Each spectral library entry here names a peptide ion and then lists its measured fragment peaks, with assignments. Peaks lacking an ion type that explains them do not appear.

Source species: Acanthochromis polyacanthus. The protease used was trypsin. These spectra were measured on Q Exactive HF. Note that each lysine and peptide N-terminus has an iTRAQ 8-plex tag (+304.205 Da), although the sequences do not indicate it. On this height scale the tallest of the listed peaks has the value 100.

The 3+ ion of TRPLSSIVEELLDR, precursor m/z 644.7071
102.055 = 9 "imm. E"
112.087 = 10 "imm. R-NH3"
158.092 = 12 "y1-NH3"
175.119 = 100 "y1"
229.118 = 7 "int. VE"
259.093 = 8 "int. EE"
273.120 = 11 "y2-NH3"
290.146 = 6 "y2"
403.229 = 6 "y3"
516.315 = 21 "y4"
545.332 = 12 "b2-NH3"
774.394 = 28 "y6"
873.466 = 26 "y7"
1370.744 = 8 "y12"
Estimated confidence: confident, 99%

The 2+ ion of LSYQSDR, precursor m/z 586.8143
101.071 = 11 "imm. Q"
112.087 = 12 "imm. R-NH3"
136.076 = 15 "imm. Y"
158.093 = 11 "y1-NH3"
175.119 = 100 "y1"
273.119 = 4 "y2-NH3"
305.211 = 11 "whole tag"
390.298 = 5 "a1"
418.295 = 33 "b1"
505.242 = 5 "y4"
505.323 = 7 "b2"
668.298 = 4 "y5"
755.332 = 34 "y6"
998.507 = 6 "b6"
Estimated confidence: confident, 98%

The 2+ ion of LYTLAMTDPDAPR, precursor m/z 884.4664
175.119 = 19 "y1"
255.146 = 12 "y2-NH3"
272.172 = 8 "y2"
326.182 = 4 "y3-NH3"
343.209 = 70 "y3"
390.300 = 8 "a1"
418.294 = 45 "b1"
538.261 = 3 "y5-NH3"
553.362 = 3 "a2"
555.289 = 100 "y5"
581.357 = 10 "b2"
664.390 = 6 "b3-H2O"
682.404 = 9 "b3"
795.486 = 6 "b4"
866.523 = 8 "b5"
973.439 = 4 "y9"
1086.541 = 3 "y10"
1187.571 = 8 "y11"
1213.629 = 10 "b8"
1350.628 = 11 "y12"
Estimated confidence: confident, 99%

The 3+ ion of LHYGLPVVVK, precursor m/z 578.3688
110.072 = 100 "imm. H"
136.076 = 49 "imm. Y"
169.134 = 68 "int. PV-CO"
197.128 = 50 "int. PV"
278.179 = 17 "b2++"
296.197 = 24 "int. PVV"
305.210 = 33 "whole tag"
388.222 = 29 "b4++"
390.298 = 12 "a1"
418.295 = 74 "b1"
451.315 = 85 "y1"
550.384 = 48 "y2"
555.354 = 39 "b2"
649.451 = 38 "y3"
775.440 = 31 "b4"
845.577 = 19 "y5"
860.528 = 14 "a5"
888.522 = 24 "b5"
Estimated confidence: confident, 99%